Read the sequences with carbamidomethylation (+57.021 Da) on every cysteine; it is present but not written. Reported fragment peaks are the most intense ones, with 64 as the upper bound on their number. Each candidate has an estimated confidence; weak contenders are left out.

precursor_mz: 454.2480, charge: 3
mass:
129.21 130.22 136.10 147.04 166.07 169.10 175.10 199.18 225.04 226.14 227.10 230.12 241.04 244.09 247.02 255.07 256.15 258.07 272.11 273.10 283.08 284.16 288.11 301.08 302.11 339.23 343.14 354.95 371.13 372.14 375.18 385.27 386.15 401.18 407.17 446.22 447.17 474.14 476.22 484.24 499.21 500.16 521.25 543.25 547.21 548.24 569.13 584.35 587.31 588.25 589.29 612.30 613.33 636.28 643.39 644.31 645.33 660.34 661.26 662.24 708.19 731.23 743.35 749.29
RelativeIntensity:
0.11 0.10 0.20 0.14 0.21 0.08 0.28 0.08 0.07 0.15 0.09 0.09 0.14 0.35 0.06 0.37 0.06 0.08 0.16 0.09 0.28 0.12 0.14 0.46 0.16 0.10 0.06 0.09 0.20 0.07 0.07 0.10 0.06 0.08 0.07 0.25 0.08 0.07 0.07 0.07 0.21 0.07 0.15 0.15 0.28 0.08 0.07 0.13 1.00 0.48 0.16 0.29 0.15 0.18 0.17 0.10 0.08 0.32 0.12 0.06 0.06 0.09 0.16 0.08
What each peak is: 136.10 Y immonium, 147.04 y1+, 226.14 b2+, 244.09 y2+, 375.18 y7++, 386.15 b3+, 407.17 y3+, 446.22 y4-H2O+, 499.21 b4+, 500.16 b4+ iso1, 521.25 y5+, 584.35 a5+, 612.30 b5+, 613.33 b5+ iso1, 636.28 y6+, 749.29 y7+
Proposed sequence: KPCLLIDGGYPK
Certainty: firm
Molecular formula: C62H101N15O17S; Precursor mass error: +0.1 ppm; Share of listed intensity explained: 25%; Cleavages seen: 9 of 11; Protein: Long-chain acyl-[acyl-carrier-protein] reductase (Tery_2279, Q112R9); Location: 238-249; Species: Trichodesmium erythraeum

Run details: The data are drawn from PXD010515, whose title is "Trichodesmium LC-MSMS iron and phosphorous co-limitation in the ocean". The sample was sourced from Trichodesmium erythraeum IMS101. Experimental condition: strain: IMS101. The protein sample was treated with trypsin for digestion. Acquired on Orbitrap Fusion. MS2 resolution: low (0.5 m/z tolerance).